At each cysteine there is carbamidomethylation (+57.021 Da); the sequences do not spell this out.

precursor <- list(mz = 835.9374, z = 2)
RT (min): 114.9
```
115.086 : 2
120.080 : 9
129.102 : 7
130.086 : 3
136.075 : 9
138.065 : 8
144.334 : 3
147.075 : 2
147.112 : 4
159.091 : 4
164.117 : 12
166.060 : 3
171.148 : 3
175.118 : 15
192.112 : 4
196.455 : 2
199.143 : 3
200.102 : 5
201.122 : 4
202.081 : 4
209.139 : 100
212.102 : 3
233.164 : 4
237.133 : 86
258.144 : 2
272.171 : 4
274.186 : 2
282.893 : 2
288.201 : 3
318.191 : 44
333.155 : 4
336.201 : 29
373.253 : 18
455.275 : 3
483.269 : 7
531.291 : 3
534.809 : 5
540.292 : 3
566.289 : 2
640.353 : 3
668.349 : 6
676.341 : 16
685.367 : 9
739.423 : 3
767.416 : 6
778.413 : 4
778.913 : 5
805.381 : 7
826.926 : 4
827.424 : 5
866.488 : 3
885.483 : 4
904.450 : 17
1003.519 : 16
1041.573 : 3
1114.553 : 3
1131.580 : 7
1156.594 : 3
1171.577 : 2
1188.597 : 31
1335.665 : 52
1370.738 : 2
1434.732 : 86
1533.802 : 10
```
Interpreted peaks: 147.112 y1 +K, 685.367 y7, 885.483 y9 +TV, 1041.573 y11 +GV, 1156.594 y12 +D, 1370.738 y14 +TL, 778.913 y16++ +SV, 202.081 b2 +NS, 129.102 y1-H2O, 130.086 y1-NH3, 668.349 y7-NH3, 767.416 y8-NH3, 826.926 precursor-H2O++, 827.424 precursor-NH3++
Plausible peptides: {"NSVTLDGVTVPMGPGVK": "90%"}
Modified residues: none
Calculated monoisotopic mass: 1669.8709 Da
Bond coverage: 8 of 16
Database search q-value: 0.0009
Precursor neutral mass: 1669.860 Da
Stretches of unproven order: T4-L5, G7-V8, T9-V10, P11-V16

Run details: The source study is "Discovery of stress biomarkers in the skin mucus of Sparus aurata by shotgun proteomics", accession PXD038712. This one is from Sparus aurata. Sample details: material: skin mucus; treatment: repeated net-handling. The protein sample was treated with trypsin for digestion. Instrument for these spectra: Q Exactive.